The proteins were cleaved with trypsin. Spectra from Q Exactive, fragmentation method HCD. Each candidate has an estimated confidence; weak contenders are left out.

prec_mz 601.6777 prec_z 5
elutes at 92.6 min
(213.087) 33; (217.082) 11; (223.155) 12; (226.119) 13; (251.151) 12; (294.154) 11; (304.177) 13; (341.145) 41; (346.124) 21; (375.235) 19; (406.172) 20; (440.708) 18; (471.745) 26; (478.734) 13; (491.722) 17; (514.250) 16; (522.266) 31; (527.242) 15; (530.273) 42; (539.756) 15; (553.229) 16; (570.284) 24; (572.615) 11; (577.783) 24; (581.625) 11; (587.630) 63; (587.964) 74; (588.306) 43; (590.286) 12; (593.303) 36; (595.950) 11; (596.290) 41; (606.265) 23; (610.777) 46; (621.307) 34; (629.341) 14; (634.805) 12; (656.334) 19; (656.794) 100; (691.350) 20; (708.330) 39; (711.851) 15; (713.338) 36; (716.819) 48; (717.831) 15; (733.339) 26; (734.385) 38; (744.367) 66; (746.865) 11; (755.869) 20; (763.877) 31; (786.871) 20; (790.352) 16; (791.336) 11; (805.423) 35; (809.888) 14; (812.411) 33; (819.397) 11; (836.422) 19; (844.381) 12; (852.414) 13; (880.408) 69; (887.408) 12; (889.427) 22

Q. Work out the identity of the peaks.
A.
mz,ion
522.266,y4
593.303,y5
708.330,y6
836.422,y7
606.265,y10^2
656.794,y11^2
713.338,y12^2
786.871,y13^2
844.381,y14^2
304.177,b2
570.284,b4
733.339,b5
880.408,b6
440.708,b6^2
610.777,b9^2
716.819,b11^2
790.352,b12^2
527.242,b12^3
819.397,y7-NH3
539.756,y9-H2O^2
852.414,a6
341.145,int PQD
346.124,int TDE
553.229,int PQDPD

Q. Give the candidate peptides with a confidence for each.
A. FREHYFPQDPDFITDEMKDAPSYR
Probability correct: 99%